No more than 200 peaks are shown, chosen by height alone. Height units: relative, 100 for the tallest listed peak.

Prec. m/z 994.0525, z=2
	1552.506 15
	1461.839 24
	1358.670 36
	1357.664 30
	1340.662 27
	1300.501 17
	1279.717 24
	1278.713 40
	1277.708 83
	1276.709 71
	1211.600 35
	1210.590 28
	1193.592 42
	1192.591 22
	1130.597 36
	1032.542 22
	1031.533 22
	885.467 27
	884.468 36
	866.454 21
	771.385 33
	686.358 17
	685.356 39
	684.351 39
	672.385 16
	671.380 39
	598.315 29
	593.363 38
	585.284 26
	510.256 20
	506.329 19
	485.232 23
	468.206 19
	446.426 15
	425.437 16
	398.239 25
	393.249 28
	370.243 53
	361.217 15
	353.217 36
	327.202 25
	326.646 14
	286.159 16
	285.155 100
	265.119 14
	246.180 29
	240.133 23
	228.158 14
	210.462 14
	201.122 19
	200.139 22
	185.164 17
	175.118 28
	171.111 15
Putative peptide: LGNIEALPTKEEVSIFVK
Estimated confidence: 0.99
Modified residues: none
Molecular formula: C91H151N21O28
Theoretical neutral mass: 1986.1037 Da
Observed mass: 1986.090 Da
Peak annotations:
171.111  b2
246.180  y2
285.155  b3
286.159  b3 iso1
327.202  int(PTK)
370.243  a4
393.249  y3
398.239  b4
506.329  y4
510.256  b5-NH3
585.284  int(PTKEE)
593.363  y5
598.315  b6
684.351  int(PTKEEV)
1276.709  y11
1277.708  y11 iso1
1278.713  y11 iso2
1279.717  y11 iso3

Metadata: Species of origin: Flavobacterium johnsoniae UW101. Conditions of this sample: strain: UW101; material: soluble fraction; extract: SDS-PAGE gel bands, trypsin digest. Digestion protease: trypsin. Data were collected on Orbitrap Fusion Lumos.